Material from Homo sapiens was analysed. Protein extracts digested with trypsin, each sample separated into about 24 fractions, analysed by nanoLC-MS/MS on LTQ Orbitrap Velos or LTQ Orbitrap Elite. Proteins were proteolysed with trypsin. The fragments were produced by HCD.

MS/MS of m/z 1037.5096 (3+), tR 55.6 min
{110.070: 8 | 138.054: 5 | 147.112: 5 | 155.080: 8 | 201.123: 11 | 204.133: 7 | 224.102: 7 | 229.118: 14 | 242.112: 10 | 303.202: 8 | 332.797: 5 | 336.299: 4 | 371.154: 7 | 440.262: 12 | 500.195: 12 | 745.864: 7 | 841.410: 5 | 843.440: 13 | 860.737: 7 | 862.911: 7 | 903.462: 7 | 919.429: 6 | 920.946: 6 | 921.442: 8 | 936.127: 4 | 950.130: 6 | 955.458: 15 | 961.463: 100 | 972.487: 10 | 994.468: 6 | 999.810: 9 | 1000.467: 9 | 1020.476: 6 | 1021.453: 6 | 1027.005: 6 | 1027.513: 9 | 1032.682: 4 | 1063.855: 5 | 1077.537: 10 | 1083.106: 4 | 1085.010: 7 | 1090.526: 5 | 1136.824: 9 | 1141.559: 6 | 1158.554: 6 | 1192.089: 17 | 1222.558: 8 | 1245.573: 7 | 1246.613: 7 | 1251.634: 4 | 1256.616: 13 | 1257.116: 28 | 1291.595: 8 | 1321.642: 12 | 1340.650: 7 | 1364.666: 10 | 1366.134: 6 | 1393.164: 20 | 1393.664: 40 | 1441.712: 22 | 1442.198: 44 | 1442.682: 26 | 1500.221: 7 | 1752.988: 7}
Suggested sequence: LDPGSEETQTLVREYFSWEGAFQHVGK - very likely, 90%
PTMs: none | Calculated monoisotopic mass: 3109.4781 Da | Error: +9.3 ppm | Protein match: Elongation factor 1-gamma (EEF1G, P26641) | Location: 402-428 | Protein's organism: Homo sapiens | Neutral mass: 3109.507 Da | Order taken from the database: L1-D2, S5-E6, L11-V12, R13-S17, G20-Q23
Explained peaks:
110.070,H immonium
147.112,y1
155.080,internal-PG
201.123,a2
204.133,y2
224.102,internal-PGS-H2O
229.118,b2
242.112,internal-PGS
303.202,y3
371.154,internal-PGSE
440.262,y4
500.195,internal-PGSEE
843.440,y8
920.946,y15++
921.442,y15++ isotope
955.458,y9-NH3
961.463,y16-H2O++
972.487,y9
1027.005,y17++
1027.513,y17++ isotope
1077.537,y18++
1141.559,y19++
1158.554,y10
1192.089,y20++
1256.616,y21++
1257.116,y21++ isotope
1364.666,y23++
1393.164,y24++
1393.664,y24++ isotope
1441.712,y25++